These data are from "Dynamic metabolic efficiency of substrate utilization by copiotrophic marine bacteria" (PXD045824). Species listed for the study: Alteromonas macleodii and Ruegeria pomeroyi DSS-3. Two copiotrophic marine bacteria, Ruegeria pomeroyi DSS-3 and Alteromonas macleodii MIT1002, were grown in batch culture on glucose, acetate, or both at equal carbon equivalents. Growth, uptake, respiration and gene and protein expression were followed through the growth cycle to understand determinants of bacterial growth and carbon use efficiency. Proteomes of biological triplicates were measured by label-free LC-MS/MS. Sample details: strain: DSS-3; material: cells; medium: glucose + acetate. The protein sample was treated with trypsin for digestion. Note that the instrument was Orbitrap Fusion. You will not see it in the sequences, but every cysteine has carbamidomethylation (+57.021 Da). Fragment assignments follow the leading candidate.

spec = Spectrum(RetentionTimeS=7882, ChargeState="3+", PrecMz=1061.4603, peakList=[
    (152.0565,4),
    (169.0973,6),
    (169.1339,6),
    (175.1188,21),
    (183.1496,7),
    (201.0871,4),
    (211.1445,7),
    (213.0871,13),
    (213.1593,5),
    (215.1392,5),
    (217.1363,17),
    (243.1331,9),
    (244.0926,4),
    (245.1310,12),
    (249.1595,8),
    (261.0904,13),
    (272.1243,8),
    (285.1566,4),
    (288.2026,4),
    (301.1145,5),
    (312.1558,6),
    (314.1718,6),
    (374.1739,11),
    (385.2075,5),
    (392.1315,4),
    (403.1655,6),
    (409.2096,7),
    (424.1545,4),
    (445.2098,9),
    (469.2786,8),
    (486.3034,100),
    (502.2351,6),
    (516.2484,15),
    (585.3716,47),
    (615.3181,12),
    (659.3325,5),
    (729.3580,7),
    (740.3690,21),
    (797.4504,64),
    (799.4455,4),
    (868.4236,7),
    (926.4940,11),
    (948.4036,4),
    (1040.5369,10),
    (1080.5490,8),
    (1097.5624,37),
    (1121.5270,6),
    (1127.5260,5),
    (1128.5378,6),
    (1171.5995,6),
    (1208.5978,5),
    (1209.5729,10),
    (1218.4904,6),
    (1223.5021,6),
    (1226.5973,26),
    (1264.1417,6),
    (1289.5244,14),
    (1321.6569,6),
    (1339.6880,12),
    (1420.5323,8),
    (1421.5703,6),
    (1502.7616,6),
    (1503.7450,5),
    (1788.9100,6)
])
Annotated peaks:
* 175.12 = y1 +R
* 288.20 = y2 +L
* 486.30 = y4 +PT
* 585.37 = y5 +V
* 797.45 = y7 +PD
* 926.49 = y8 +E
* 1040.54 = y9 +N
* 1097.56 = y10 +G
* 1226.60 = y11 +E
* 1339.69 = y12 +L
* 1502.76 = y13 +Y
* 245.13 = b2 +MI
* 374.17 = b3 +E
* 445.21 = b4 +A
* 516.25 = b5 +A
* 615.32 = b6 +V
* 1218.49 = b11
* 1289.52 = b12 +A
* 469.28 = y4-NH3
* 1208.60 = y11-H2O
* 1209.57 = y11-NH3
* 1321.66 = y12-H2O
* 217.14 = a2
* 201.09 = internal-EA
* 213.09 = internal-PD
* 215.14 = internal-TL
* 243.13 = internal-IE
* 244.09 = internal-NE
* 261.09 = internal-ME
* 272.12 = internal-EAA
* 301.11 = internal-EGN
* 312.16 = internal-PDV
* 314.17 = internal-IEA
* 385.21 = internal-IEAA
* 392.13 = internal-MME
* 409.21 = internal-PDVP
* 424.15 = internal-MEY
Assignment: MIEAAVEEDDDAMMEYLEGNEPDVPTLR - fairly high
Elemental formula: C133H208N32O52S3
Share of listed intensity explained: 76%
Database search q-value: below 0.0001
Protein match: Elongation factor G (fusA, Q5LMR4)
Taxon: Ruegeria pomeroyi
Order taken from the database: M1-I2, E7-D11, M13-E15, P22-D23, P25-T26